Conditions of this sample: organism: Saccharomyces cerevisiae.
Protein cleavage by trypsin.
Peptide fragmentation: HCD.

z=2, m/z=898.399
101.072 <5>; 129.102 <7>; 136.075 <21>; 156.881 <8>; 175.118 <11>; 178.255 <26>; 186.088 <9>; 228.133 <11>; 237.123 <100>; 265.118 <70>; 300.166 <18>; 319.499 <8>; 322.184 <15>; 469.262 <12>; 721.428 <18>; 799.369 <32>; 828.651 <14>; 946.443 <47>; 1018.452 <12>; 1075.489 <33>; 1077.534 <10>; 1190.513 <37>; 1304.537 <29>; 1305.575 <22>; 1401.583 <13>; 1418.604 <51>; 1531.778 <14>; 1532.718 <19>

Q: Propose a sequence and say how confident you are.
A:
- TYLNNDEFSNEFFR	99%

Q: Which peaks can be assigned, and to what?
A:
136.08 → imm Y
175.12 → y1
228.13 → internal LN
237.12 → a2
265.12 → b2
322.18 → y2
469.26 → y3
799.37 → y6
946.44 → y7
1075.49 → y8
1190.51 → y9
1304.54 → y10
1401.58 → y11-17
1418.60 → y11

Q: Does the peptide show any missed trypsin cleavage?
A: Count: 0.

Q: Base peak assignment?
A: The signal at m/z 237.123 is annotated a2: the first 2 residues (TY), charge 1+, minus CO.

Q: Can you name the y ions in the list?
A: y1, y2, y3, y6, y7, y8, y9, y10 and y11.